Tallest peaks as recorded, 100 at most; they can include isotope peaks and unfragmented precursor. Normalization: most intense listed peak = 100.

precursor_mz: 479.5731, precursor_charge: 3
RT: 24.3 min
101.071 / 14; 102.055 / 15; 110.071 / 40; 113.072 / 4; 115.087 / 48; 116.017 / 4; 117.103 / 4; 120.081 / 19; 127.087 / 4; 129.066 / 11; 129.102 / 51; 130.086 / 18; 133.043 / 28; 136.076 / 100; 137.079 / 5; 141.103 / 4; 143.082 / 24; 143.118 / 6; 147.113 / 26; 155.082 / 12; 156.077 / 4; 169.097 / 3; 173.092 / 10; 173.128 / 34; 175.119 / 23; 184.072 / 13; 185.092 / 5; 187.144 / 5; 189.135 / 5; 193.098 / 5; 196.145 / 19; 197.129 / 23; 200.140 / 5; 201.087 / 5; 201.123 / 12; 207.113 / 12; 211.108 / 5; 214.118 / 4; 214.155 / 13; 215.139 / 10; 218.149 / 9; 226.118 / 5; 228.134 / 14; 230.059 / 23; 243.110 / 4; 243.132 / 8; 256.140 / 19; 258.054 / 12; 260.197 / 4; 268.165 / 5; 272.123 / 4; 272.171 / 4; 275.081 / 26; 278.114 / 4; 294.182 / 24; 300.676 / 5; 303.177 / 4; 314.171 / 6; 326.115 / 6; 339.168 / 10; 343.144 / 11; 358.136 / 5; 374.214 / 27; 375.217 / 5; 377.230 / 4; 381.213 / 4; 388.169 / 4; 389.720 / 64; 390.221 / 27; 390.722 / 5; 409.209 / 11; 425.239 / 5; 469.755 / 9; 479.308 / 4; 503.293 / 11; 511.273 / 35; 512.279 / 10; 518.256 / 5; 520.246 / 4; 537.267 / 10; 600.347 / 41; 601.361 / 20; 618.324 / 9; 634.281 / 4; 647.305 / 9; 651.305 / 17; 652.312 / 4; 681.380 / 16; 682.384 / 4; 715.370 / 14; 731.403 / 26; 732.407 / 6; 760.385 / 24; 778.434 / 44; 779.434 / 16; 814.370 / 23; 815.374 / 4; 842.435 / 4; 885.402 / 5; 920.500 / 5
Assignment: C[+57.0215]NIEAAPGIHGQR[+14.0157] 30%; else other 70%
Neutral mass: 1435.697 Da
Matched peaks: 101.071 Imm-Q, 102.055 Imm-E, 110.071 Imm-H, 133.043 a1, 189.135 y1, 226.118 int. APG, 256.140 y4^2, 258.054 b2-NH3, 268.165 int. PGI, 272.123 int. EAA, 275.081 b2, 314.171 int. IEA, 374.214 y3, 375.217 y3 M+1, 388.169 b3, 389.720 y7^2, 390.221 y7^2 M+1, 390.722 y7^2 M+2, 425.239 y8^2, 511.273 y4, 512.279 y4 M+1, 681.380 y6, 682.384 y6 M+1, 778.434 y7, 779.434 y7 M+1, 920.500 y9

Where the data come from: Peptides were produced with trypsin as the protease. Acquisition: HCD on Q Exactive HF.